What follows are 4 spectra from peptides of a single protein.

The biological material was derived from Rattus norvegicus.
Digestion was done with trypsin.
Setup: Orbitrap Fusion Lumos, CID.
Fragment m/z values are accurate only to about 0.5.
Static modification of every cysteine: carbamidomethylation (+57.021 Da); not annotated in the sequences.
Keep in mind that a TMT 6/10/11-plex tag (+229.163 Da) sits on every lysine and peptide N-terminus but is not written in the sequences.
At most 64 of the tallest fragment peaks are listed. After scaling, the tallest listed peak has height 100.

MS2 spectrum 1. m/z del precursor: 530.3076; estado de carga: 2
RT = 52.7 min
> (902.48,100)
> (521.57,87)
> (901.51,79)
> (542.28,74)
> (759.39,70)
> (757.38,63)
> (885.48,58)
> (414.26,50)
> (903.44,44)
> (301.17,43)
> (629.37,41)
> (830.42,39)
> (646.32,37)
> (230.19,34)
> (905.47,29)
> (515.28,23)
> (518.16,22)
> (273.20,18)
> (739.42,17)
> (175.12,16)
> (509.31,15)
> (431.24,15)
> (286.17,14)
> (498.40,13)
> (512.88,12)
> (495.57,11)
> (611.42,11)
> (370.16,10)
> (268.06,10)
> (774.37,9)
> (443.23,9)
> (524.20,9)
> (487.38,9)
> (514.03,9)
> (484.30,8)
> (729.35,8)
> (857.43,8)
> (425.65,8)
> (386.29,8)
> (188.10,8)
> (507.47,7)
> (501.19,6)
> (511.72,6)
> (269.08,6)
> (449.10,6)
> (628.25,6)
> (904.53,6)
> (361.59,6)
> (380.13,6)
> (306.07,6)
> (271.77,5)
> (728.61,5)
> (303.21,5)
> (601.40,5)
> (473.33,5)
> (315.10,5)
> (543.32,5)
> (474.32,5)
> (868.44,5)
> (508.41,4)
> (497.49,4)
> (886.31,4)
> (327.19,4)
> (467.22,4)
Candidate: ALQSQQR, confident, 99%
Interpreted peaks: 175.12 [y1], 273.20 [a1], 286.17 [y2-NH3], 301.17 [b1], 303.21 [y2], 386.29 [a2], 414.26 [b2], 431.24 [y3], 501.19 [y4-NH3], 518.16 [y4], 521.57 [parent-H2O++], 524.20 [b3-H2O], 542.28 [b3], 543.32 [b3 13C], 601.40 [a4], 611.42 [b4-H2O], 628.25 [y5-H2O], 629.37 [b4], 646.32 [y5], 739.42 [b5-H2O], 757.38 [b5], 759.39 [y6], 868.44 [b6-NH3], 885.48 [b6], 886.31 [b6 13C]

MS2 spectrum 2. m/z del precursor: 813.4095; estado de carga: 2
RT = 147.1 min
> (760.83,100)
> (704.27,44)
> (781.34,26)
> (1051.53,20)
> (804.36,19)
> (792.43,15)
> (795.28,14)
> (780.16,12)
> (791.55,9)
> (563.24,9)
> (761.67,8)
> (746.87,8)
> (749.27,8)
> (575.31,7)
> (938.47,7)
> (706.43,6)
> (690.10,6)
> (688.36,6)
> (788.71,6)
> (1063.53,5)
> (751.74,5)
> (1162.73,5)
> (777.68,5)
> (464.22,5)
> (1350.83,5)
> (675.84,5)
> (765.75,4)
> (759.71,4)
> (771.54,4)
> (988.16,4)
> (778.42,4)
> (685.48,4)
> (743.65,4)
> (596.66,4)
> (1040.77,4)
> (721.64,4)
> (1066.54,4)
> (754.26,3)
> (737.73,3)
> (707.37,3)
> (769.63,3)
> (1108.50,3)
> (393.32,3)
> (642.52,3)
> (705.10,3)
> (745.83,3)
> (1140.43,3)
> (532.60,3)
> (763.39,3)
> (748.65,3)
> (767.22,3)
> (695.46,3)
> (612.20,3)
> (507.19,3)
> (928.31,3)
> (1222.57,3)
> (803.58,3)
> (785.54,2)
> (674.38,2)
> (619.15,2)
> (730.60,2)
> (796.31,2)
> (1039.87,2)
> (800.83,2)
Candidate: YAVGSACIGGGQGIS, confident, 99%
Interpreted peaks: 393.32 [b1], 464.22 [b2], 563.24 [b3], 575.31 [y7], 688.36 [y8], 707.37 [b5], 778.42 [b6], 804.36 [parent-H2O++], 938.47 [b7], 1051.53 [b8], 1063.53 [y12], 1108.50 [b9], 1222.57 [b11]

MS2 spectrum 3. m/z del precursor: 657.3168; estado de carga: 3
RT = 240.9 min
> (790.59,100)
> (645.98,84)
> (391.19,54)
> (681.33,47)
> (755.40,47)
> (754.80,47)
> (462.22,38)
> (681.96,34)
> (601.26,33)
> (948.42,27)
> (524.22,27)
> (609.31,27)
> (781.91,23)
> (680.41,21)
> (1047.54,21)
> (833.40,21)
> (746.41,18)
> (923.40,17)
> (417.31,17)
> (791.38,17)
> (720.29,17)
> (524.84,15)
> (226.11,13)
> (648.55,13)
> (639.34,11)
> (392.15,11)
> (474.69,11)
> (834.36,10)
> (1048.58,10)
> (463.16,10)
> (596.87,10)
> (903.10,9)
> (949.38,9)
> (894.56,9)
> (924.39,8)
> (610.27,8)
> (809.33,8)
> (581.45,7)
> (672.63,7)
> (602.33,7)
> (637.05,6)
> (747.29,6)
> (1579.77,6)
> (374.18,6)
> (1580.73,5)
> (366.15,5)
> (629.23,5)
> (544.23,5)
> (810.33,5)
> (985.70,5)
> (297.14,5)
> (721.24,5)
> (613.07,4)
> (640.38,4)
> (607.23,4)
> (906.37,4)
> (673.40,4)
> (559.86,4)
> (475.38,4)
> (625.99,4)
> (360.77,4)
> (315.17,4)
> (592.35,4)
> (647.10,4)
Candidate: DM(ox)DLIDVNEAFAPQF, confident, 99%
Interpreted peaks: 374.18 [y3-NH3], 391.19 [y3], 392.15 [y3 13C], 417.31 [b5++], 462.22 [y4], 463.16 [y4 13C], 474.69 [b6++], 524.22 [b7++], 581.45 [b8++], 592.35 [y5-NH3], 607.23 [b3], 609.31 [y5], 610.27 [y5 13C], 645.98 [b9++], 680.41 [y6], 681.33 [b10++], 720.29 [b4], 721.24 [b4 13C], 754.80 [b11++], 790.59 [b12++], 809.33 [y7], 810.33 [y7 13C], 833.40 [b5], 834.36 [b5 13C], 903.10 [b14++], 906.37 [y8-NH3], 923.40 [y8], 924.39 [y8 13C], 948.42 [b6], 949.38 [b6 13C], 1047.54 [b7], 1048.58 [b7 13C], 1579.77 [b12], 1580.73 [b12 13C]

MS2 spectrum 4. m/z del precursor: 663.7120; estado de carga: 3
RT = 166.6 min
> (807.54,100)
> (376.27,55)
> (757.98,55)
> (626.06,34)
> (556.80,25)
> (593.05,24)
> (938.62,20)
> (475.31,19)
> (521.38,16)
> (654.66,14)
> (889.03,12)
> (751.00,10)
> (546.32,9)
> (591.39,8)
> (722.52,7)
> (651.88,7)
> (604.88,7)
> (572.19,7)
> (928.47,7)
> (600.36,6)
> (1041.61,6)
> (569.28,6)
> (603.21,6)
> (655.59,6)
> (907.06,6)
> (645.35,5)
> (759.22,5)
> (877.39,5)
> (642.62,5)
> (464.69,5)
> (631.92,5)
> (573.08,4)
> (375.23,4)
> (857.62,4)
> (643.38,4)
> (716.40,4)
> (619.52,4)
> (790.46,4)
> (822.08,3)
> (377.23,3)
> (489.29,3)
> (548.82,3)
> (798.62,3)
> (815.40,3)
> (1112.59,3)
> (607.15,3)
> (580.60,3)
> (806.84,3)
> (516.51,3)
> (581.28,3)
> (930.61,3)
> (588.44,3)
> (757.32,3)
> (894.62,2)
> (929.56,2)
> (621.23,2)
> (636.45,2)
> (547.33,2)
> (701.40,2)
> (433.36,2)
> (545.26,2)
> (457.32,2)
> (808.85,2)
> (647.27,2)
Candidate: SDGAGVVIIASEDAVK, confident, 99%
Interpreted peaks: 376.27 [y1], 377.23 [y1 13C], 457.32 [y2-H2O], 475.31 [y2], 489.29 [b3], 521.38 [b9++], 546.32 [y3], 547.33 [y3 13C], 556.80 [b10++], 716.40 [b6], 751.00 [y13++], 757.98 [b14++], 790.46 [y5], 807.54 [b15++], 815.40 [b7], 877.39 [y6], 928.47 [b8], 929.56 [b8 13C], 1041.61 [b9], 1112.59 [b10]

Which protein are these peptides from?
3-ketoacyl-CoA thiolase, mitochondrial (Acaa2, P13437).

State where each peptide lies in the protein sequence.
ALQSQQR (183-189), SDGAGVVIIASEDAVK (254-269), DMDLIDVNEAFAPQF (313-327), YAVGSACIGGGQGIS (376-390).

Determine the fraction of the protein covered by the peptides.
Covered: 53 of 397 residues = 13%.